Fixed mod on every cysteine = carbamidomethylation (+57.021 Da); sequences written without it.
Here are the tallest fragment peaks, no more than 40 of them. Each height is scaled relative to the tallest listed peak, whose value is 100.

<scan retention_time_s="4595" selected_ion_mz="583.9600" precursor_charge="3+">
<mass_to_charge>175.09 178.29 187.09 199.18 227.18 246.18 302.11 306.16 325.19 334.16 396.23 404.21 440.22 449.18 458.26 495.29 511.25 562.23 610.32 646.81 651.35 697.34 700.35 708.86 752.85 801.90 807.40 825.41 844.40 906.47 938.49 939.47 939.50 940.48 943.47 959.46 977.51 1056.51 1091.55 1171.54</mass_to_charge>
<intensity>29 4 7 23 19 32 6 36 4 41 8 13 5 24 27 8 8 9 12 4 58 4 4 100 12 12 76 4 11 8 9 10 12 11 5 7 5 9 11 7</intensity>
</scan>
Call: FWDPLNAVPHDPDVK - very high
Explained intensity: 75%
Bonds covered: 9 of 14
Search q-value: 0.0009
From protein: Methylglyoxal synthase (mgsA, P0A732)
Measured neutral mass: 1748.858 Da
Cleavage: one end was not made by the enzyme
Residues the ladder does not order: P4-L5, P9-D11, P12-D13, V14-K15
Annotation:
246.18 → y2
302.11 → internal WD
306.16 → a2
325.19 → internal PLN
334.16 → b2
396.23 → internal PLNA
404.21 → y7^2
440.22 → internal DPLN
449.18 → b3
458.26 → y4
495.29 → internal PLNAV
562.23 → internal PHDPD
646.81 → b11^2
651.35 → y12^2
700.35 → y13-NH3^2
708.86 → y13^2
752.85 → b13^2
801.90 → y14^2
807.40 → y7
844.40 → b7
906.47 → y8
943.47 → b8
977.51 → y9
1091.55 → y10

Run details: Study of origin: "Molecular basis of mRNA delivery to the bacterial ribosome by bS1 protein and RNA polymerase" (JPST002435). Source species: Escherichia coli. Experimental condition: fraction: peptide SEC fraction 11. Enzyme used for proteolysis: trypsin. Tandem mass spectra were obtained on Orbitrap Fusion Lumos by means of HCD fragmentation.